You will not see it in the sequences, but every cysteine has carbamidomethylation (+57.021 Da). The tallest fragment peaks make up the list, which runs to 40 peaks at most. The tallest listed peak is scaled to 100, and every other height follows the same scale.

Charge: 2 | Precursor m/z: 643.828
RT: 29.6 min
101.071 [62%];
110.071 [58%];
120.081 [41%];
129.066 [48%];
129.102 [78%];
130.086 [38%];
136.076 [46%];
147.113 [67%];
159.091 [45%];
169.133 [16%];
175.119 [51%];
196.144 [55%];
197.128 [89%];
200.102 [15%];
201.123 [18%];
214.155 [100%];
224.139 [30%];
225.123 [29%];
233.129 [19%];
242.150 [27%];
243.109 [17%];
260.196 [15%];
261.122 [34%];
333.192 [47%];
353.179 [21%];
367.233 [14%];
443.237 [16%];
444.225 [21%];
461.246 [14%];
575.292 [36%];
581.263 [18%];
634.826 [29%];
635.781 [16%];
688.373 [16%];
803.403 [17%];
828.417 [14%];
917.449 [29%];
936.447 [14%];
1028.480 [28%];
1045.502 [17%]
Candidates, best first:
1. QIQNDLNQWK | 0.99
PTMs: none | Elemental formula: C56H87N17O18 | Monoisotopic mass: 1285.6415 Da | Intensity explained: 60% | Cleavages seen: 8 of 9 | Protein's organism: Homo sapiens
Assignments:
a1 101.071
y1-18 129.102
y1-17 130.086
y1 147.113
imm W 159.091
a2 214.155
b2-18 224.139
b2-17 225.123
b2 242.150
internal QN 243.109
y2 333.192
b3-17 353.179
y3-18 443.237
y3-17 444.225
y3 461.246
y4 575.292
b5-18 581.263
precursor-18^2+ 634.826
y5 688.373
y6 803.403
y7 917.449
b8-18 936.447
y8-17 1028.480
y8 1045.502

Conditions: The sample derives from Homo sapiens. Conditions of this sample: run type: fraction series; strain: MHCC97H; material: cells; health: hepatocellular carcinoma; method: Q Exactive, data-dependent LC-MS/MS. The spectra were recorded with HCD fragmentation.